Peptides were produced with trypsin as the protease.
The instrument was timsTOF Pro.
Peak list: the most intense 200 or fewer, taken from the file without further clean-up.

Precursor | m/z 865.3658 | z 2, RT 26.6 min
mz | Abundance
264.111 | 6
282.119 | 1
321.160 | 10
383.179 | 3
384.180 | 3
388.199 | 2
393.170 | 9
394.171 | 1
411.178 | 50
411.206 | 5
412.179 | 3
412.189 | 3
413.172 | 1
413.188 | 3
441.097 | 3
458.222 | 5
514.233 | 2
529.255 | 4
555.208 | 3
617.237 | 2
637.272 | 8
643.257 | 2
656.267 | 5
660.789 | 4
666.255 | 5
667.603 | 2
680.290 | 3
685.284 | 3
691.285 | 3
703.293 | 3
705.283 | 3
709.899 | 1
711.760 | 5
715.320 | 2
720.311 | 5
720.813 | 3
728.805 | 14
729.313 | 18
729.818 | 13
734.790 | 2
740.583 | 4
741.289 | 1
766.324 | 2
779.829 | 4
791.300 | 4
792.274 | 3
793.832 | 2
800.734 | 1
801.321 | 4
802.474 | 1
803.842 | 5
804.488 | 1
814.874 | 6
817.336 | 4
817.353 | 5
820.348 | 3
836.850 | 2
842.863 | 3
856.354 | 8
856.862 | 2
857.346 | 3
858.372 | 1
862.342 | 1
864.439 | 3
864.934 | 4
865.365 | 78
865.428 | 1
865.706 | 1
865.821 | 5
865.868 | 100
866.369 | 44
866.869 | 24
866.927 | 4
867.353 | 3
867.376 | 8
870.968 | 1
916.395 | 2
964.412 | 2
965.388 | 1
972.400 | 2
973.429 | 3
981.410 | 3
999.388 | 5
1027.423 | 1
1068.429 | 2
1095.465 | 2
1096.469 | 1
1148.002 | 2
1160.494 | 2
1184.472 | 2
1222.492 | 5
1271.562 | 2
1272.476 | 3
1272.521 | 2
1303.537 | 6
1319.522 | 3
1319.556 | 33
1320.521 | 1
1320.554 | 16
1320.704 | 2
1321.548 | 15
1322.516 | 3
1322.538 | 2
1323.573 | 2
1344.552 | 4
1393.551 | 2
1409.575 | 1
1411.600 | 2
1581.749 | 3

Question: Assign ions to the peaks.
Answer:
| m/z | ion |
|---|---|
| 321.160 | y2 +C[+71.0371]K |
| 458.222 | y3 +H |
| 529.255 | y4 +A |
| 703.293 | y5 +C[+71.0371] |
| 817.336 | y6 +N |
| 964.412 | y7 +F |
| 1222.492 | y9 +EE |
| 1319.556 | y10 +P |
| 728.805 | y11++ +H |
| 411.178 | b3 +SWH |
| 637.272 | b5 +PE |
| 766.324 | b6 +E |
| 1027.423 | b8 +FN |
| 1272.521 | b10 +C[+71.0371]A |
| 1409.575 | b11 +H |
| 705.283 | b11++ |
| 393.170 | b3-H2O |
| 383.179 | a3 |
| 856.354 | precursor-H2O++ |
| 865.365 | precursor++ |
| 791.300 | int. PEEFNC[+71.0371] |
| 394.171 | b3-H2O 13C |
| 412.179 | b3 13C |
| 729.313 | y11++ 13C |
| 729.818 | y11++ 13C2 |
| 856.862 | precursor-H2O++ 13C |
| 1320.554 | y10 13C |
| 1321.548 | y10 13C2 |

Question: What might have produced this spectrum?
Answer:
1. SWHPEEFNC[+71.0371]AHC[+71.0371]K (0.99)

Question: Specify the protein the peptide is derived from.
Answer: PDZ and LIM domain protein 5 (PDLIM5, Q96HC4), residues 438 to 450.